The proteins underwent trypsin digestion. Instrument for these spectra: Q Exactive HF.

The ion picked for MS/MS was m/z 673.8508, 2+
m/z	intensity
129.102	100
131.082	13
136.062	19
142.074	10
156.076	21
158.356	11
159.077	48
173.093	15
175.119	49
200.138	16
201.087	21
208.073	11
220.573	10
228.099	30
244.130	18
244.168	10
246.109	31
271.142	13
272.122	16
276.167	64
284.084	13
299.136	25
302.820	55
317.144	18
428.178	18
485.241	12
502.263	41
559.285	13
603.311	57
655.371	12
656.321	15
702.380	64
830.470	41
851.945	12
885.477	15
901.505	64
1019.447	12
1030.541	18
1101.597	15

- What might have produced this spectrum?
  1. TGSAEAKVTPETR (confidence 99%)

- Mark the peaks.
  175.119 (y(1)); 276.167 (y(2)); 502.263 (y(4)); 603.311 (y(5)); 702.380 (y(6)); 830.470 (y(7)); 901.505 (y(8)); 1101.597 (y(10)); 159.077 (b(2)); 246.109 (b(3)); 317.144 (b(4)); 485.241 (y(4)-NH3); 228.099 (b(3)-H2O); 299.136 (b(4)-H2O); 428.178 (b(5)-H2O); 131.082 (a(2)); 173.093 (internal AE-CO); 200.138 (internal AK); 201.087 (internal AE); 272.122 (internal AEA)